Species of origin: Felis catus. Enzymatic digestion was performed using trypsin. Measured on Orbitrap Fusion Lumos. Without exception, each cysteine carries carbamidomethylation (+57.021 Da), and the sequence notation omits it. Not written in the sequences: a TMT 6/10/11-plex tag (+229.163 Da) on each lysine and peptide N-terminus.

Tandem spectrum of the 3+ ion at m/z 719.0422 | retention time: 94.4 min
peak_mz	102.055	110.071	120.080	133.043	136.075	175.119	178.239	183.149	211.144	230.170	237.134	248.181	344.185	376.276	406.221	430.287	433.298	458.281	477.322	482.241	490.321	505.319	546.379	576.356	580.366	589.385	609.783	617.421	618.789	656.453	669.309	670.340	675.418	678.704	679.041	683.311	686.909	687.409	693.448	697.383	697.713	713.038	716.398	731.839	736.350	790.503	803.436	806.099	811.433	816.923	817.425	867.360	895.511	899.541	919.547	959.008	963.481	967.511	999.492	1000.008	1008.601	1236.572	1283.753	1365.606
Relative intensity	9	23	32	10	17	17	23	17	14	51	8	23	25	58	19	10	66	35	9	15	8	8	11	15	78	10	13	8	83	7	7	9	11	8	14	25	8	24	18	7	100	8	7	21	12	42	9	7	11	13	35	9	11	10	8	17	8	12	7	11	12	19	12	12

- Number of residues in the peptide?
  Length: 15 residues.

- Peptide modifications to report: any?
  The answer is no.

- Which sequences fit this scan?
  RDADFEGTDEPIFGK - 99%

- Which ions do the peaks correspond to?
  y1 376.276, y2 433.298, y3 580.366, y4 693.448, y5 790.503, y6 919.547, b4^2 344.185, b6 963.481, b6^2 482.241, b9 1236.572, b9^2 618.789, b10 1365.606, b10^2 683.311, b11^2 731.839, b4-NH3 670.340, b9-H2O^2 609.783, p-H2O^3 713.038, int(PI-CO) 183.149, int(PI) 211.144, E immonium 102.055, F immonium 120.080, intact tag 230.170